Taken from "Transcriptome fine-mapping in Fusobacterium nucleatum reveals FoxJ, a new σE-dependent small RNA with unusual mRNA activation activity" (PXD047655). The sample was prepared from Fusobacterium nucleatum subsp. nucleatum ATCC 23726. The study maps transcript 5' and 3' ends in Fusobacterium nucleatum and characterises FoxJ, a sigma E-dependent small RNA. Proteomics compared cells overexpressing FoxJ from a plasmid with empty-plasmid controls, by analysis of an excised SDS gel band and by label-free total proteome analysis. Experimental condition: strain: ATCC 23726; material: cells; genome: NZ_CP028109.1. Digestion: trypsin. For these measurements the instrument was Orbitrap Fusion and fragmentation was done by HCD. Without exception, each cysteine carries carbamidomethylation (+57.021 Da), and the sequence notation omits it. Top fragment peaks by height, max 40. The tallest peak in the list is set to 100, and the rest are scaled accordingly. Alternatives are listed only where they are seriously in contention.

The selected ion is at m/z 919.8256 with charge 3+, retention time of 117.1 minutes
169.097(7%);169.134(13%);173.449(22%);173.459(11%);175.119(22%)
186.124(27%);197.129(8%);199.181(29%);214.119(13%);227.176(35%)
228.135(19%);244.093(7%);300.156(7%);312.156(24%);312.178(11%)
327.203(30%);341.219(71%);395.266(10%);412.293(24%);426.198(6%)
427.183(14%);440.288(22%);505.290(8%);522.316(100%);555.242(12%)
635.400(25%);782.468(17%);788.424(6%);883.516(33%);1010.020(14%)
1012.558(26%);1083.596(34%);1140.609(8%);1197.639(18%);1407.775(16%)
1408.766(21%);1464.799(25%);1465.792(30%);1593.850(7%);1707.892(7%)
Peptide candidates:
- ILNVLGEPVDN[+0.9840]QGPLNAETFLPIHR (prob. 55%)
- ILNVLGEPVDNQ[+0.9840]GPLNAETFLPIHR (prob. 20%)
- ILNVLGEPVDNQ[+0.9840]GPINAETFLPIHR (prob. 20%)
Measured neutral mass: 2756.455 Da
What each peak is (top candidate):
  175.119 y1
  312.178 y2
  522.316 y4
  635.400 y5
  782.468 y6
  883.516 y7
  1012.558 y8
  1083.596 y9
  1197.639 y10
  1407.775 y12
  1464.799 y13
  1707.892 y15
  1010.020 y18^2+
  227.176 b2
  341.219 b3
  440.288 b4
  505.290 y4-17
  788.424 y14-17^2+
  199.181 a2
  412.293 a4
  169.134 internal PV-28
  186.124 internal NV-28
  197.129 internal PV
  214.119 internal NV
  228.135 internal LN
  244.093 internal N[+0.9840]Q
  300.156 internal LGE
  312.156 internal PVD
  327.203 internal LNV
  427.183 internal PVDN[+0.9840]
  555.242 internal PVDN[+0.9840]Q
  1408.766 y12 iso1
  1465.792 y13 iso1